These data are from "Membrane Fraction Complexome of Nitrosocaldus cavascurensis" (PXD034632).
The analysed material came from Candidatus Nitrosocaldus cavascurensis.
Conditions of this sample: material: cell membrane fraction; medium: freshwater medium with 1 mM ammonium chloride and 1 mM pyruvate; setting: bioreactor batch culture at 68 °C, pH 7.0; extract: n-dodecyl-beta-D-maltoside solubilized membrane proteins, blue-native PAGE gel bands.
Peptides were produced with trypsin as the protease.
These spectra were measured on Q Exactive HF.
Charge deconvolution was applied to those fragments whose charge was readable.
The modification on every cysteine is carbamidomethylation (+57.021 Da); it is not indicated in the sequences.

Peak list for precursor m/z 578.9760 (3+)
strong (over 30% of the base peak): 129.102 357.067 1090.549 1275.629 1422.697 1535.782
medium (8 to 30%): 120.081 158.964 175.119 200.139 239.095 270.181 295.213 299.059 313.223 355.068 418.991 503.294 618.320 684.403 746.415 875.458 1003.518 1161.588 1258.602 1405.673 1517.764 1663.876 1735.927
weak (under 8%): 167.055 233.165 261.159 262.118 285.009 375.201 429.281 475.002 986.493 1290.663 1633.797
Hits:
  AKLFNASQEKDNTIR 0.99
Molecular formula: C74H123N23O25 | Calculated monoisotopic mass: 1733.9060 Da | Error: +0.1 ppm | Share of listed intensity explained: 64% | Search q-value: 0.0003 | Organism: Candidatus Nitrosocaldus | Neutral mass: 1733.906 Da | Residues whose order the peaks leave open: N12-I14
Fragment assignments:
mz,ion
120.08,immonium F
175.12,y1
200.14,b2
233.17,int LF-CO
261.16,int LF
262.12,int FN
295.21,b3-H2O
313.22,b3
375.20,int LFN
503.29,y4
618.32,y5
746.42,y6
875.46,y7
986.49,y8-NH3
1003.52,y8
1090.55,y9
1161.59,y10
1258.60,y11-NH3
1275.63,y11
1405.67,y12-NH3
1422.70,y12
1517.76,y13-H2O
1535.78,y13
1663.88,y14